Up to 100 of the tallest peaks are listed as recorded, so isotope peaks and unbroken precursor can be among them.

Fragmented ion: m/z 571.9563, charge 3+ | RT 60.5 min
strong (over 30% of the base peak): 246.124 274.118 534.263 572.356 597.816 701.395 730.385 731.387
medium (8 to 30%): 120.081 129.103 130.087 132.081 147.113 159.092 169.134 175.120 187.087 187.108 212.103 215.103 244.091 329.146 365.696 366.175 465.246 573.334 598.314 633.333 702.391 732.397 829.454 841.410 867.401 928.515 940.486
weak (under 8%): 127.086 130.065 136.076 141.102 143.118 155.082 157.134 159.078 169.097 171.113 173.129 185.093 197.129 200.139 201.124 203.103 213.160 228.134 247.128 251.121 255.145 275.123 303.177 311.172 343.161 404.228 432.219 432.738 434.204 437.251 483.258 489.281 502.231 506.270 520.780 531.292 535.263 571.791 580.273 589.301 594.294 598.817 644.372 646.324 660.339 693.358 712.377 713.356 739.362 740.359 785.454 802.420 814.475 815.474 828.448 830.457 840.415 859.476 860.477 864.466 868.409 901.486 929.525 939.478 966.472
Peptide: SWLDPGTQVPVGSTNR
How sure: 0.90
Other contenders: none in contention
Calculated monoisotopic mass: 1712.8482 Da; Error: -0.7 ppm; Intensity explained: 50%; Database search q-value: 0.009; Residues the ladder does not order: S1-W2, L3-D4, P5-Q8, G12-N15
Identified fragments: y1+ = 175.12 | y5+ = 534.26 | y6+ = 633.33 | y7+ = 730.39 | y7++ = 365.70 | y8+ = 829.45 | b2+ = 274.12 | b4+ = 502.23 | y7-H2O+ = 712.38 | y7-NH3+ = 713.36 | y9-NH3+ = 940.49 | y10-H2O++ = 520.78 | y12-H2O++ = 597.82 | b8-H2O+ = 867.40 | b9-H2O+ = 966.47 | a2+ = 246.12 | int. PG-CO = 127.09 | int. PG = 155.08 | int. GT = 159.08 | int. VP-CO = 169.13 | int. VP = 197.13 | int. QV-CO = 200.14 | int. QV = 228.13 | int. PGTQV = 483.26 | imm W = 159.09 | a2+ isotope = 247.13 | b2+ isotope = 275.12 | y5+ isotope = 535.26 | y12-H2O++ isotope = 598.31 | y12-H2O++ 2nd isotope = 598.82 | y7+ isotope = 731.39 | y7+ 2nd isotope = 732.40 | y8+ isotope = 830.46 | b8-H2O+ isotope = 868.41
Probable co-eluting peptide: DVNLGLVEQR, charge 2, m/z 571.81; its peaks: b2+ = 215.10 | y2+ = 303.18 | b3+ = 329.15 | y3+ = 432.22 | y4+ = 531.29 | y5+ = 644.37 | y6+ = 701.40 | y7+ = 814.48

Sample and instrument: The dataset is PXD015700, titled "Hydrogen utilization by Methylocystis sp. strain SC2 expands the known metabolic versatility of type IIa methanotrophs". The sample was taken from Methylocystis hydrogenophila. Recorded for this sample: strain: SC2; material: cells. Proteins were cut into peptides with trypsin. Analysis was carried out on Q Exactive.